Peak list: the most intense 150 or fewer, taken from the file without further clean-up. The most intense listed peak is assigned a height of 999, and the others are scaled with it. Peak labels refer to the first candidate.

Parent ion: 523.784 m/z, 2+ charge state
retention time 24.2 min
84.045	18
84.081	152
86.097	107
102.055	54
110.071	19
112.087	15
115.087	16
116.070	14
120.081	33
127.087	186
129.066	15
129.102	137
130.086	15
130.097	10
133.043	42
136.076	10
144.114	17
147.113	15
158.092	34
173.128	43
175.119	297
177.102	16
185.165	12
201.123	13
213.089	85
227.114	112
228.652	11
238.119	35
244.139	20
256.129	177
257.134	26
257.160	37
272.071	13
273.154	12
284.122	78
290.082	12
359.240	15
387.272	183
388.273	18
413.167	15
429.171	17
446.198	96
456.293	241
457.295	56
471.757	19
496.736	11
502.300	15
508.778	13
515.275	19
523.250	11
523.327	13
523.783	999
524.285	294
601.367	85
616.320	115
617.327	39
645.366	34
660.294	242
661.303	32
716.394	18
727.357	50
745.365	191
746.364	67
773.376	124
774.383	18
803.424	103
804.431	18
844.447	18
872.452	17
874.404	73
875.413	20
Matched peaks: 175.119 -> y1 +R; 387.272 -> y3 +LV; 502.300 -> y4 +D; 601.367 -> y5 +V; 716.394 -> y6 +D; 803.424 -> y7 +S; 244.139 -> b2 +SR; 446.198 -> b4 +SD; 660.294 -> b6 +VD; 773.376 -> b7 +L; 872.452 -> b8 +V; 158.092 -> y1-NH3; 257.160 -> y2-NH3; 471.757 -> y8-NH3²⁺; 227.114 -> b2-NH3; 429.171 -> b4-NH3; 844.447 -> a8; 515.275 -> prec-NH3²⁺; 523.783 -> prec²⁺; 86.097 -> imm. L/I; 112.087 -> imm. R-NH3; 388.273 -> y3 iso1; 524.285 -> prec²⁺ iso1; 661.303 -> b6 iso1; 774.383 -> b7 iso1; 804.431 -> y7 iso1
Proposed sequence: SRSDVDLVR - high
Modifications: none
Monoisotopic mass: 1045.5516 Da
Matched intensity: 57%
Measured neutral mass: 1045.553 Da

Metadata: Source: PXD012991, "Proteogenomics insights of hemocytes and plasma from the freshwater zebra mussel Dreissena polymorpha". Sampled organism(s): Dreissena polymorpha. Proteolysis: trypsin. Measured on Q Exactive.